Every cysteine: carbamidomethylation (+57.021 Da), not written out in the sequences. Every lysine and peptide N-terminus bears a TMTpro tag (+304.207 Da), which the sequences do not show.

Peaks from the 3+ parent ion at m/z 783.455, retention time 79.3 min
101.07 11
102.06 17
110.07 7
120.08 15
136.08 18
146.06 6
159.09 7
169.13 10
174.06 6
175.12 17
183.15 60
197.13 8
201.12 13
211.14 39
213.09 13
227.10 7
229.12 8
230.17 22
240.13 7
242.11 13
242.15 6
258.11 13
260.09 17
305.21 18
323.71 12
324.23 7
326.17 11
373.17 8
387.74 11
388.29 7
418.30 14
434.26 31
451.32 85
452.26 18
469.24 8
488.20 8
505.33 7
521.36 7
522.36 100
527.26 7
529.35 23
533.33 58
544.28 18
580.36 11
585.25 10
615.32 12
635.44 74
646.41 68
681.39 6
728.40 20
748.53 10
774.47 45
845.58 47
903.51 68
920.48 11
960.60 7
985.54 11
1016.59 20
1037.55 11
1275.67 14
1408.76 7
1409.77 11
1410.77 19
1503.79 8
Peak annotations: {"101.07": "immonium Q", "102.06": "immonium E", "183.15": "int. PI-CO", "201.12": "int. LS", "211.14": "int. PI", "213.09": "int. DP", "229.12": "int. DL", "242.15": "int. LQ", "258.11": "int. QE", "260.09": "int. SGD", "305.21": "whole tag", "324.23": "int. PII", "326.17": "int. LDP", "373.17": "int. LSGD", "434.26": "b1", "451.32": "y1", "505.33": "a2", "522.36": "y2", "533.33": "b2", "635.44": "y3", "646.41": "b3", "748.53": "y4", "774.47": "b4", "845.58": "y5", "903.51": "b5", "960.60": "y6", "1016.59": "b6", "1275.67": "b9", "1503.79": "b11"}
Proposed sequence: EVLQELSGDLDPIIAK
Estimated probability: 0.99
Modified residues: only the fixed ones
Molecular formula: C93[13C]14H180N20[15N]4O33
Theoretical neutral mass: 2347.3496 Da
Share of listed intensity explained: 68%
Bond coverage: 13 of 15
Observed mass: 2347.343 Da

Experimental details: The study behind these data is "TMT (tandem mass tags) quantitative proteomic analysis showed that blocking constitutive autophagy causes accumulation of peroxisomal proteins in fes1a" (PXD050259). The sample under study is from Arabidopsis thaliana. Sample conditions: material: seedlings; medium: MS solid medium. Digestion was done with trypsin. Mass spectrometer: Q Exactive HF. Fragmentation method: HCD.